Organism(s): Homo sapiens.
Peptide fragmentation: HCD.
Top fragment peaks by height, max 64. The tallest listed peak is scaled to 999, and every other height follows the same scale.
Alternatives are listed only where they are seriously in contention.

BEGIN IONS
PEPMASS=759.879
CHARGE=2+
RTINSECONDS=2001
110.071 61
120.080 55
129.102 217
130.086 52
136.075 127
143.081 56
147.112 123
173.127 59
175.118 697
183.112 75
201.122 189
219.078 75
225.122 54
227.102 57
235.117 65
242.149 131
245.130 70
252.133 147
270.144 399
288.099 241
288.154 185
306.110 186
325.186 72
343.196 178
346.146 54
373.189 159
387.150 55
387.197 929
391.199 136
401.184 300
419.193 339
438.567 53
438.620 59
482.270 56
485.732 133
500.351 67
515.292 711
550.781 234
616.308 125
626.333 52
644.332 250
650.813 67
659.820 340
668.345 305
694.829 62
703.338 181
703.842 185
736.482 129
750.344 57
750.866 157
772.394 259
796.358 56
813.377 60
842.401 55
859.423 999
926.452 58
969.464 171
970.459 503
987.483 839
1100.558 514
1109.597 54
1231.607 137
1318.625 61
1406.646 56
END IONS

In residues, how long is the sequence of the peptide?
13 residues long.

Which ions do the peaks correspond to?
175.118 y1, 387.197 y3, 515.292 y4, 644.332 y5, 772.394 y6, 859.423 y7, 987.483 y8, 1100.558 y9, 550.781 y9(2+), 1231.607 y10, 616.308 y10(2+), 1318.625 y11, 659.820 y11(2+), 703.338 y12(2+), 201.122 b2, 288.154 b3, 419.193 b4, 842.401 y7-17, 969.464 y8-18, 970.459 y8-17, 485.732 y8-17(2+), 650.813 y11-18(2+), 694.829 y12-17(2+), 183.112 b2-18, 270.144 b3-18, 401.184 b4-18, 173.127 a2, 391.199 a4, 750.866 prec-18(2+), 219.078 SM internal, 242.149 IQ internal, 245.130 MI internal, 288.099 SSM-18 internal, 306.110 SSM internal, 373.189 MIQ internal, 703.842 y12(2+) 13C

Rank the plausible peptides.
ISSMIQSQEKPDR [99%]

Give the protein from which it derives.
Aspartate--tRNA ligase, cytoplasmic (DARS1, P14868), residues 31 to 43.